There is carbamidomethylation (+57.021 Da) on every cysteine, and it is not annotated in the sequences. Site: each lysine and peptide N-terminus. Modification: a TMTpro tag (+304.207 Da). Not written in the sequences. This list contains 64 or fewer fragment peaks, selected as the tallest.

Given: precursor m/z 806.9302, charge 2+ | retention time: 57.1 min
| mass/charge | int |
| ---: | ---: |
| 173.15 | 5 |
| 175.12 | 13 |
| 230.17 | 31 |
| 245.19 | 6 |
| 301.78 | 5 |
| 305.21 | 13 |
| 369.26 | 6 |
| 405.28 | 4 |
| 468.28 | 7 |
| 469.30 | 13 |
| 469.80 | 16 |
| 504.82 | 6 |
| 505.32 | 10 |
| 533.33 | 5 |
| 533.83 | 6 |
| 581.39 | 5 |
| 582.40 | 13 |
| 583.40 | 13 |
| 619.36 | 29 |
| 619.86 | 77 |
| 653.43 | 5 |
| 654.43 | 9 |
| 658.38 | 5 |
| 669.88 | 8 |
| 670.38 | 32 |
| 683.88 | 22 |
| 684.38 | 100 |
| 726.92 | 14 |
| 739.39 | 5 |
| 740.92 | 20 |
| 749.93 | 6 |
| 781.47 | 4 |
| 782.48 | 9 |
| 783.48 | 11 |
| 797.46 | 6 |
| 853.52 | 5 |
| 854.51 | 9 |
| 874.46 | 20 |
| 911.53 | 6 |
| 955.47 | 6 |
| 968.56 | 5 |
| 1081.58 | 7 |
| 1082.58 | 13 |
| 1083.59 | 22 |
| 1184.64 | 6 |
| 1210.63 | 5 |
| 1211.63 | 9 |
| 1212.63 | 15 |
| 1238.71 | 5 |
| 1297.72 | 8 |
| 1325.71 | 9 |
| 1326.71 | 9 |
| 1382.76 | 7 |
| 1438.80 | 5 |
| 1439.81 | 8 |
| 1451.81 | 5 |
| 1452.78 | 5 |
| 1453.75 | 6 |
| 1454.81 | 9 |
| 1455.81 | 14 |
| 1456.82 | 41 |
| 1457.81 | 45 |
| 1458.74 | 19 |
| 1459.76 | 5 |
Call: YVGDSELQLER
Conf.: good
Elemental formula: C64[13C]7H114N16[15N]2O24; Monoisotopic mass: 1611.8429 Da; Intensity explained: 8%; Backbone bonds with an ion: 4 of 10; Protein match: Tubulin beta-7 chain (TUBB7, P29515); Residues the ladder does not order: V2-D4, S5-E6, L7-E10
Peak annotations:
175.12  y1
305.21  tag ion
468.28  b1
658.38  y5
739.39  b4
874.46  y7
955.47  b6

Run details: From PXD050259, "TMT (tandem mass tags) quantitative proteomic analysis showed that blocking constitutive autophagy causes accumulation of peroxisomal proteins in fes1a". Taxonomy: Arabidopsis thaliana. Sample details: material: seedlings; medium: MS solid medium. The digesting enzyme was trypsin. MS/MS on Q Exactive HF, fragmentation by HCD.